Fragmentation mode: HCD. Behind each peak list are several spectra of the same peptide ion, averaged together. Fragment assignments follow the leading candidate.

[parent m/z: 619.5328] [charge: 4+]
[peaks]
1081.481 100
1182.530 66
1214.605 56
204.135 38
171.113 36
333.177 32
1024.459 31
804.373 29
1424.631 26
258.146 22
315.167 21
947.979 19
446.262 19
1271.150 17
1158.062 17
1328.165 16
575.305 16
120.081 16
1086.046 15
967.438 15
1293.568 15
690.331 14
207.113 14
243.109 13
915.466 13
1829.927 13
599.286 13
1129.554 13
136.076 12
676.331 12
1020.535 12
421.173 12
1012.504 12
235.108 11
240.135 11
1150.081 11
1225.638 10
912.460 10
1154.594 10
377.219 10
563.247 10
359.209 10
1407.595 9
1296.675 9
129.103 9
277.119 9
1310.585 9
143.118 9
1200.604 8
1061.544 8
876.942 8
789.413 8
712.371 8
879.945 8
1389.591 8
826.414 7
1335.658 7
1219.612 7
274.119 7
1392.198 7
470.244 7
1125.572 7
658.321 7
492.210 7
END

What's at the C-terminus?
Lysine (K)

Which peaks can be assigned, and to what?
mz,ion
1081.48,y10
1182.53,y11
204.14,y2
333.18,y3
1024.46,y9
804.37,y7
1424.63,y13
315.17,y3-H2O
446.26,y4
575.31,y5
967.44,y8
690.33,y6
243.11,internal-NQ
136.08,immonium Y
1407.60,y13-NH3
129.10,y1-H2O
1310.59,y12

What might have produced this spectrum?
DHAPLM[Oxidation]QEINQTGGYNDEIEGK
Estimated confidence: 0.95

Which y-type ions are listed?
y2, y3, y4, y5, y6, y7, y8, y9, y10, y11, y12 and y13.

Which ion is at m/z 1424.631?
m/z 1424.631 is identified as y13, representing the last 13 residues (NQTGGYNDEIEGK), charge 1+.